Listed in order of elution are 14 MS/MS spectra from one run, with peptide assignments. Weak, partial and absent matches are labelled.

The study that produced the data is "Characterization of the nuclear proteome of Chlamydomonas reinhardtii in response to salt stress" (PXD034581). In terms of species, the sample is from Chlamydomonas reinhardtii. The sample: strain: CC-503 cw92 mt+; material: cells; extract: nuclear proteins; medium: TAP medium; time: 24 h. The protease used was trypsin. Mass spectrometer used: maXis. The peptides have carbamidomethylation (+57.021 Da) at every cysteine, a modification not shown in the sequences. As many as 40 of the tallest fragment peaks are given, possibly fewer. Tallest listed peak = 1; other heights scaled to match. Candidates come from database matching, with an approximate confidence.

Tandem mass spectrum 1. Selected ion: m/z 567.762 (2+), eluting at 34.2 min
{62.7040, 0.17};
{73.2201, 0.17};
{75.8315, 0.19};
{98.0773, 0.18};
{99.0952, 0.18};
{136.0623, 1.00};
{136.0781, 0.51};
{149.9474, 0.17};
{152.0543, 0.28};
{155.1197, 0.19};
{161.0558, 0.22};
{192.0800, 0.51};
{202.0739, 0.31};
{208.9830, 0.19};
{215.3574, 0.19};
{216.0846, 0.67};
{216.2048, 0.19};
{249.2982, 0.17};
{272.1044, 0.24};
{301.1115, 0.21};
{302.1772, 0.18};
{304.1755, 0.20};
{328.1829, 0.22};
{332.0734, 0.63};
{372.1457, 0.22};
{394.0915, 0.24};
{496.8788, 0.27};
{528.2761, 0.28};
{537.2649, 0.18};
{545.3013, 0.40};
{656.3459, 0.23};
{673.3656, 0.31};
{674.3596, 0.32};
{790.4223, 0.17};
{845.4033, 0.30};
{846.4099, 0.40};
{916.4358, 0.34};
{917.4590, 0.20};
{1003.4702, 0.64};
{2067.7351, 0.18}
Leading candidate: MSAGDQQLER (prob. 99%)
Formula: C44H75N15O18S
Theoretical neutral mass: 1133.5135 Da
Share of listed intensity explained: 29%
Neutral mass: 1133.509 Da
Assigned peaks: 1003.4702 [y9], 545.3013 [y4], 916.4358 [y8], 673.3656 [y5], 845.4033 [y7], 528.2761 [y4-NH3], 272.1044 [b3-H2O], 656.3459 [y5-NH3], 328.1829 [y5-H2O^2+], 372.1457 [DQQ internal], 301.1115 [GDQ internal]

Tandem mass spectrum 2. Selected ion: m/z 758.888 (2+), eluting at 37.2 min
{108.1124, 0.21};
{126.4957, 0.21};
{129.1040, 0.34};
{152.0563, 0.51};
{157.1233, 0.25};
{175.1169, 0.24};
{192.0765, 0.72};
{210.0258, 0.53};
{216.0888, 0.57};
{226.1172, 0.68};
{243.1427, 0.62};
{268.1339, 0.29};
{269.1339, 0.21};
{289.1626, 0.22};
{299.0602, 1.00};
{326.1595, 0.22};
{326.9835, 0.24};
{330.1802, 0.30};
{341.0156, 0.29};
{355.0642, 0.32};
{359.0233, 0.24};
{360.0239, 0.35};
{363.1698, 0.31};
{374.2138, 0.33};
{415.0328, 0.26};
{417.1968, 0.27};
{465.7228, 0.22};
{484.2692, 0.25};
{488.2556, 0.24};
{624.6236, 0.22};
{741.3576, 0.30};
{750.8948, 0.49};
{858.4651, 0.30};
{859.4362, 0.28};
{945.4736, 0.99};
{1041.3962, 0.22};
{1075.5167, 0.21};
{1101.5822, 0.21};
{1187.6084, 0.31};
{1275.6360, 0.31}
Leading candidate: NKSLESLQENAQR (prob. 99%)
Formula: C61H105N21O24
Theoretical neutral mass: 1515.7641 Da
Share of listed intensity explained: 28%
Neutral mass: 1515.761 Da
Assigned peaks: 945.4736 [y8], 226.1172 [b2-NH3], 243.1427 [b2], 374.2138 [y3], 1187.6084 [y10], 330.1802 [b3], 417.1968 [SLES internal], 175.1169 [y1], 488.2556 [y4]

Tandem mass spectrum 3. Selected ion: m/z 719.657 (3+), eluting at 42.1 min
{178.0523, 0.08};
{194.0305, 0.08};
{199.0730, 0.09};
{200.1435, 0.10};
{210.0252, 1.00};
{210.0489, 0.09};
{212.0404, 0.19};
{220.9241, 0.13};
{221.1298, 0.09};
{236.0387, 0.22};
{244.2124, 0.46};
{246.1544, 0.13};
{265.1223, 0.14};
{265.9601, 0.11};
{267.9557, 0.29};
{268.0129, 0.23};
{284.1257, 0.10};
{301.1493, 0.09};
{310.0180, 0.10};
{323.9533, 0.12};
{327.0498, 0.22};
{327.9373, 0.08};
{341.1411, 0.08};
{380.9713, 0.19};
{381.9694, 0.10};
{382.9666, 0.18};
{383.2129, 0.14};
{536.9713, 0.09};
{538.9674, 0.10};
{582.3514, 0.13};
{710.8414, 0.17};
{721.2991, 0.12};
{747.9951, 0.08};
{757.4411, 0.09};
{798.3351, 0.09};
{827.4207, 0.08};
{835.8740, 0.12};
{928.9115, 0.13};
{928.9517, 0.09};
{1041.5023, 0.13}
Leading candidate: AGATGESYTFMSQEDAKHAR (prob. 90%)
Formula: C90H137N27O33S
Theoretical neutral mass: 2155.9593 Da
Share of listed intensity explained: 12%
Neutral mass: 2155.949 Da
Assigned peaks: 383.2129 [y3], 1041.5023 [y9], 928.9115 [y16^2+], 246.1544 [y2], 835.8740 [y14^2+], 301.1493 [b4]

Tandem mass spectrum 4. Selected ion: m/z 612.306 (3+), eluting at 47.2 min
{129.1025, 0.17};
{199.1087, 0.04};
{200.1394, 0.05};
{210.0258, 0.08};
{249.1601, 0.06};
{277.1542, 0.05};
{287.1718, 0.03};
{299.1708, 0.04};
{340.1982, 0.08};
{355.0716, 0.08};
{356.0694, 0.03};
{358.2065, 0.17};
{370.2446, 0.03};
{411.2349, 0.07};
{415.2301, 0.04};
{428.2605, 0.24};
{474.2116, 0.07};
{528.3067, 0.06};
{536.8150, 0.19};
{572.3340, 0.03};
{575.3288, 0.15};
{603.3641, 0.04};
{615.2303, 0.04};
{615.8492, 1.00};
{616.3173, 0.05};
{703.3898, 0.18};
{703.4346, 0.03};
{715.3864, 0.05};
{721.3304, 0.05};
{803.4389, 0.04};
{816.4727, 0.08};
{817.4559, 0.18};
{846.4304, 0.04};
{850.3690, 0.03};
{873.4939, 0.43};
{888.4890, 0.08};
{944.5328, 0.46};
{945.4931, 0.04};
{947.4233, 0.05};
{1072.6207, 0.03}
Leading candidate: IRLYGVDAPESAQQCK (prob. 90%)
Formula: C78H127N23O26S
Theoretical neutral mass: 1833.9043 Da
Share of listed intensity explained: 14%
Neutral mass: 1833.896 Da
Assigned peaks: 817.4559 [b7], 129.1025 [y1-H2O], 888.4890 [b8], 474.2116 [y8^2+], 721.3304 [y6], 947.4233 [y8], 603.3641 [b5], 850.3690 [y7]

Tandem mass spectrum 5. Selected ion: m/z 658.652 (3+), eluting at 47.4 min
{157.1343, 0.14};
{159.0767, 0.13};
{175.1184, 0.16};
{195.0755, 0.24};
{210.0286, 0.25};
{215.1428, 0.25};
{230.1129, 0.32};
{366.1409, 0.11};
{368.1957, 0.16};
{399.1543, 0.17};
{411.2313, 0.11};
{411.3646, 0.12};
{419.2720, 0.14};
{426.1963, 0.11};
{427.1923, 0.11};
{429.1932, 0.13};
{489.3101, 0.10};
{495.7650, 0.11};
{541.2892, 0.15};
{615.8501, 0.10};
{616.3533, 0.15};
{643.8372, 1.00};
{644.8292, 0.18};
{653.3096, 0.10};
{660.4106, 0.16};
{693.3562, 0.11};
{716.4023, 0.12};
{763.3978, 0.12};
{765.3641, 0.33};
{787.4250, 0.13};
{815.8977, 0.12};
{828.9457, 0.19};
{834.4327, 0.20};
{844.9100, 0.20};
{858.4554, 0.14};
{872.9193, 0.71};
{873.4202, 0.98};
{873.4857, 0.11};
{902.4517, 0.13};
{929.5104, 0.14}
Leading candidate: TQGGTGADPAQAAAMDLSRR (prob. 90%)
Formula: C78H132N28O30S
Theoretical neutral mass: 1972.9385 Da
Share of listed intensity explained: 43%
Neutral mass: 1972.934 Da
Assigned peaks: 643.8372 [y12^2+], 873.4202 [y18^2+ M+1], 872.9193 [y18^2+], 230.1129 [b2], 175.1184 [y1], 902.4517 [y8-NH3], 815.8977 [y16^2+], 495.7650 [y9^2+], 427.1923 [b5-H2O]

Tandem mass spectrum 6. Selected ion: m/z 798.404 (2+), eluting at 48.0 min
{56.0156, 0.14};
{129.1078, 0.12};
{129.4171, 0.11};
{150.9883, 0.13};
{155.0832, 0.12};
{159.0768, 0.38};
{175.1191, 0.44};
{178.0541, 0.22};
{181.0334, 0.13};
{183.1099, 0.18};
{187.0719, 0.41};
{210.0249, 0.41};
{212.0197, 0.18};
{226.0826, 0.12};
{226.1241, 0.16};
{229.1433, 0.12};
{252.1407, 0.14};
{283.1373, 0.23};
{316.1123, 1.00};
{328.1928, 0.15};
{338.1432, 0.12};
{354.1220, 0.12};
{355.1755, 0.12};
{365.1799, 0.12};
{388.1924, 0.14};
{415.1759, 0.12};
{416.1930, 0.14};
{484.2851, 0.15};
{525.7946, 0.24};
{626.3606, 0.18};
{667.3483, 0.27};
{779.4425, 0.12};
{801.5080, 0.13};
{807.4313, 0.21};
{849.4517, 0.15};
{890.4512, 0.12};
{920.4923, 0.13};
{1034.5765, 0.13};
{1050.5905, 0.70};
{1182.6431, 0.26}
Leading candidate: DAEVMPIVDRPEPK (prob. 90%)
Formula: C69H114N18O23S
Theoretical neutral mass: 1594.8025 Da
Share of listed intensity explained: 37%
Neutral mass: 1594.793 Da
Assigned peaks: 316.1123 [b3], 1050.5905 [y9], 187.0719 [b2], 159.0768 [a2], 525.7946 [y9^2+], 626.3606 [y5], 484.2851 [IVDR internal], 415.1759 [b4]

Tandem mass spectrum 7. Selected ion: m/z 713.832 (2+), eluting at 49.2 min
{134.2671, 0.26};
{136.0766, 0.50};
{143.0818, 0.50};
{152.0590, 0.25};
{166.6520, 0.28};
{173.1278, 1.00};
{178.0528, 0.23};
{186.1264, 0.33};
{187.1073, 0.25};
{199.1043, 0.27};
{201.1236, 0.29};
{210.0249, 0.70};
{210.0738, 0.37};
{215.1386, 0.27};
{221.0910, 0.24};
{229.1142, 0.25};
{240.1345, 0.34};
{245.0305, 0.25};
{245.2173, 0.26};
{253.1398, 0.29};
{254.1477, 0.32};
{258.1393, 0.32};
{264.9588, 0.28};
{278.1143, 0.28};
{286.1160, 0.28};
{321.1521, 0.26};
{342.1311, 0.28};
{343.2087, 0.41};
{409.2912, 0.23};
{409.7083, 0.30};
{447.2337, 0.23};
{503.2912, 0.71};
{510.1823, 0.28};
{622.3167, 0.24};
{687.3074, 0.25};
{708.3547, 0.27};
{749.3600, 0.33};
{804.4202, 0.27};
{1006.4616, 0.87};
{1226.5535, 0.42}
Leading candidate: SLGYGAEMDSIQR (prob. 90%)
Formula: C59H95N17O22S
Theoretical neutral mass: 1425.6558 Da
Share of listed intensity explained: 34%
Neutral mass: 1425.649 Da
Assigned peaks: 173.1278 [a2], 1006.4616 [y9], 503.2912 [y4], 136.0766 [Y immonium], 1226.5535 [y11], 240.1345 [b3-H2O], 749.3600 [y6], 201.1236 [b2], 278.1143 [GYG internal]

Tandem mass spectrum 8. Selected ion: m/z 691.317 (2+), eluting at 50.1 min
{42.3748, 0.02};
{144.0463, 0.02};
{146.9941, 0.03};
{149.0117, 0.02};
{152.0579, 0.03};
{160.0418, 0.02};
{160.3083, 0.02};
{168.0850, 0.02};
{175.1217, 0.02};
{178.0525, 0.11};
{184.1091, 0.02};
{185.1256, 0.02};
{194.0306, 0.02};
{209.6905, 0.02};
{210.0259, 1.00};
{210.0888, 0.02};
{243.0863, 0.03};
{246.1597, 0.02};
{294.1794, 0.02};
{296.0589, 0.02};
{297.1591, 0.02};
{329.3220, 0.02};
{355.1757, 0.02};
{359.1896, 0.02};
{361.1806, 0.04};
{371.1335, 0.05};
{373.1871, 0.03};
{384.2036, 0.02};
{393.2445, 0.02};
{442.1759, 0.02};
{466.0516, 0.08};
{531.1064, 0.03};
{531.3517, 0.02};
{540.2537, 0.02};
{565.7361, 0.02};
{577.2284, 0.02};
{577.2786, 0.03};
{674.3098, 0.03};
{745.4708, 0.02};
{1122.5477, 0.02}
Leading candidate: QMQAAFQEAMAR (prob. 90%)
Formula: C57H92N18O18S2
Theoretical neutral mass: 1380.6278 Da
Share of listed intensity explained: 8%
Neutral mass: 1380.619 Da
Assigned peaks: 371.1335 [b3-NH3], 577.2786 [y5], 175.1217 [y1], 246.1597 [y2], 1122.5477 [y10], 442.1759 [b4-NH3]

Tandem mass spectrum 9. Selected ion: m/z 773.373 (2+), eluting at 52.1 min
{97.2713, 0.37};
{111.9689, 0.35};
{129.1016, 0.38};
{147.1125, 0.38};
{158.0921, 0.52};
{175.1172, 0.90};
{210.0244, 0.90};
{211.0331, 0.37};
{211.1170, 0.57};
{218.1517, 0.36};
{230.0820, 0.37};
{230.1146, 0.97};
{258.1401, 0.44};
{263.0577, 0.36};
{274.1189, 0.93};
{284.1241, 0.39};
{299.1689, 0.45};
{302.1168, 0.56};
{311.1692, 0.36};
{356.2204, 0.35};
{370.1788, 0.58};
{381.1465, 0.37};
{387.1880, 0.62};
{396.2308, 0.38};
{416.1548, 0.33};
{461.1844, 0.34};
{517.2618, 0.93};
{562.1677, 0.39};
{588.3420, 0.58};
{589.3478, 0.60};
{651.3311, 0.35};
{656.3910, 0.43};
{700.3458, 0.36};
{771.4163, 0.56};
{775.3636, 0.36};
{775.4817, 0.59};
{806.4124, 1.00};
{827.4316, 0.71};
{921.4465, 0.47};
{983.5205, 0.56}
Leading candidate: DWNFGVGPRPGESK (prob. 90%)
Formula: C69H100N20O21
Theoretical neutral mass: 1544.7372 Da
Share of listed intensity explained: 27%
Neutral mass: 1544.731 Da
Assigned peaks: 274.1189 [a2], 517.2618 [y5], 827.4316 [y8], 302.1168 [b2], 983.5205 [y10], 284.1241 [PGE internal], 147.1125 [y1], 129.1016 [y1-H2O], 311.1692 [GVGP internal], 416.1548 [b3]

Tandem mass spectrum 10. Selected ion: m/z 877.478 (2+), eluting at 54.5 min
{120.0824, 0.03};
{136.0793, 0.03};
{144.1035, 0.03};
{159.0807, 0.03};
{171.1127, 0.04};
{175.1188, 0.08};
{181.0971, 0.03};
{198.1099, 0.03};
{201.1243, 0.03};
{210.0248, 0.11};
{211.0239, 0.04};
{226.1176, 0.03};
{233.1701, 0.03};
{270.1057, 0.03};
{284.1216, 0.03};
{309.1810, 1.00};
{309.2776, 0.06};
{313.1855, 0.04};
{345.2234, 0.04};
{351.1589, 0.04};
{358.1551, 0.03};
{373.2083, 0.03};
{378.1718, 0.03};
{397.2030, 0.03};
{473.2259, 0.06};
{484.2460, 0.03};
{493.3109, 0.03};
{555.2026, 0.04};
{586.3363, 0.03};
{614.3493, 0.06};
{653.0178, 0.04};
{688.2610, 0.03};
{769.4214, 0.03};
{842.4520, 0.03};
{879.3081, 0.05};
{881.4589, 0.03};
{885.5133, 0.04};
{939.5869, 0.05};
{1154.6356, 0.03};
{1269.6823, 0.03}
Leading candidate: AVAQVDREVAQLEAVR (prob. 90%)
Formula: C74H128N24O25
Theoretical neutral mass: 1752.9482 Da
Share of listed intensity explained: 9%
Neutral mass: 1752.941 Da
Assigned peaks: 175.1188 [y1], 345.2234 [y3], 885.5133 [y8], 171.1127 [b2], 769.4214 [y7-NH3]

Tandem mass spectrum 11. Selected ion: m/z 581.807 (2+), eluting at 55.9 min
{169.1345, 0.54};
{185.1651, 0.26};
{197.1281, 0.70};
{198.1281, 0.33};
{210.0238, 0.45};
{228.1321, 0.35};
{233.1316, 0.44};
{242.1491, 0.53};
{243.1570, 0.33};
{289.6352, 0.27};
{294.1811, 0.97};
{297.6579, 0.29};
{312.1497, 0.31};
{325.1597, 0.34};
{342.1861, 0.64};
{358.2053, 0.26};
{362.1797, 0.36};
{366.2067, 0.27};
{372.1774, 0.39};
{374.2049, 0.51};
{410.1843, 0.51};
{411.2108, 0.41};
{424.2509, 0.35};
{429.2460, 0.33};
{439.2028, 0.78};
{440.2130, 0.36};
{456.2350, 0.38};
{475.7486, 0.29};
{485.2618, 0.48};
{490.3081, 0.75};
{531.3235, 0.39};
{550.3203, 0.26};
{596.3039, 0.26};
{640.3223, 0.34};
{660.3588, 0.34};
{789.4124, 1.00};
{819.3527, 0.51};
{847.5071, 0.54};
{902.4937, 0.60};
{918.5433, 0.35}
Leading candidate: M[Oxidation]LLEELAATR (prob. 90%)
Formula: C49H87N13O17S
Theoretical neutral mass: 1161.6064 Da
Share of listed intensity explained: 22%
Neutral mass: 1161.599 Da
Assigned peaks: 789.4124 [y7], 197.1281 [b2-CH4SO], 902.4937 [y8], 374.2049 [b3], 233.1316 [a2], 531.3235 [y5], 660.3588 [y6]

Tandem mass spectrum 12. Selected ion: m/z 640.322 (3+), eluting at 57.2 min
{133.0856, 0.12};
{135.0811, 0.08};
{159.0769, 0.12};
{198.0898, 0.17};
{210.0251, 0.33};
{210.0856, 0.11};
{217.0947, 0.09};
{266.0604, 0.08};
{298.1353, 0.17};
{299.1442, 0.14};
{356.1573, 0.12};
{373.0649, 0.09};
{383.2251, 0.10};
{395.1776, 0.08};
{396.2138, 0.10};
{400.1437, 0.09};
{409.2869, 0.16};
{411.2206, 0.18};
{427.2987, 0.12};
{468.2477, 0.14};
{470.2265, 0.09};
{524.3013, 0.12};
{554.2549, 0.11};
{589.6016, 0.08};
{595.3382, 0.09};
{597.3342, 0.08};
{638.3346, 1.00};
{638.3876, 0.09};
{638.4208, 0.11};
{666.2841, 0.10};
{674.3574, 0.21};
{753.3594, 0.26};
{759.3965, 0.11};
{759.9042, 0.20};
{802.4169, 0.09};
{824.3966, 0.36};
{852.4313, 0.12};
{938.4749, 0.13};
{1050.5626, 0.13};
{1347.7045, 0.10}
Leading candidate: GSAGEGLPAELLADPASHAR (prob. 90%)
Formula: C81H131N25O29
Theoretical neutral mass: 1917.9545 Da
Share of listed intensity explained: 53%
Neutral mass: 1917.944 Da
Assigned peaks: 638.3346 [y6], 824.3966 [y8], 753.3594 [y7], 674.3574 [y13^2+], 759.9042 [y15^2+ M+1], 411.2206 [LPAE internal], 198.0898 [b3-H2O], 1050.5626 [y10], 159.0769 [SA internal], 852.4313 [y17^2+], 524.3013 [PAELL internal], 554.2549 [b7-H2O], 759.3965 [y15^2+], 1347.7045 [y13], 595.3382 [PAELLA internal]

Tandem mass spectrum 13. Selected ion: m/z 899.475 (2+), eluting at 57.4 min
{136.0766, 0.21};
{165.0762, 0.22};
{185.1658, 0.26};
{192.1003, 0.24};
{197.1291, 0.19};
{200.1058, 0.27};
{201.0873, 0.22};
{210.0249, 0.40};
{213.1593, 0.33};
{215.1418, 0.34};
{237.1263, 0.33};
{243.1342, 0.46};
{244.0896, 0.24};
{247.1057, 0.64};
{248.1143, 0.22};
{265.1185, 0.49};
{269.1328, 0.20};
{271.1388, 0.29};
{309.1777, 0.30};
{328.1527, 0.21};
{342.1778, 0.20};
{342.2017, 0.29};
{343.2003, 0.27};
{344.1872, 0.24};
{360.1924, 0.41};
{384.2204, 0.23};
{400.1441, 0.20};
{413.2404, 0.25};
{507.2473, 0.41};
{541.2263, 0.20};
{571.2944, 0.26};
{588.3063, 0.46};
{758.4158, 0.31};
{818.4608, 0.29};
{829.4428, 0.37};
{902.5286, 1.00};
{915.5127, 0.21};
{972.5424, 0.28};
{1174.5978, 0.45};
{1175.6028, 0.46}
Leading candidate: AELQRRVEEVEAAAAR (prob. 60%)
Neutral mass: 1796.935 Da
Assigned peaks: 588.3063 [y6], 571.2944 [y6-NH3], 201.0873 [b2]

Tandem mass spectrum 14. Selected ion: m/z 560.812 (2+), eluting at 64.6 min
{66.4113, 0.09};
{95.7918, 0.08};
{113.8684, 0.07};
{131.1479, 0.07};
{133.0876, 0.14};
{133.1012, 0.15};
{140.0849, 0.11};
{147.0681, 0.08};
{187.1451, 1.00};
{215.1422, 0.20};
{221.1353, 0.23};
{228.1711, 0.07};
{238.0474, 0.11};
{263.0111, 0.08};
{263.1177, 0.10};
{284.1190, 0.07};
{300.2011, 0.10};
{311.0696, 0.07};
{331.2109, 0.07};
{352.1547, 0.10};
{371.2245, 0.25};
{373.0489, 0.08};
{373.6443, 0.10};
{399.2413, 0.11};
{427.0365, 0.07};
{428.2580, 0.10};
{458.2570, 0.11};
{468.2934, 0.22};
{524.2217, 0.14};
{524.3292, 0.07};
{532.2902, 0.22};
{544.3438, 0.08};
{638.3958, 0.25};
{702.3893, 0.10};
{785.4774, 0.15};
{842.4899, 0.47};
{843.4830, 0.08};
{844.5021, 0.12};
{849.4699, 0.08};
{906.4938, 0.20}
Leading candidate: TLGFGLPM[Oxidation]LR (prob. 90%)
Formula: C51H85N13O13S
Theoretical neutral mass: 1119.6111 Da
Share of listed intensity explained: 42%
Neutral mass: 1119.609 Da
Assigned peaks: 187.1451 [a2], 842.4899 [y8-CH4SO], 468.2934 [y4-CH4SO], 532.2902 [y4], 906.4938 [y8], 215.1422 [b2], 702.3893 [y6], 849.4699 [y7]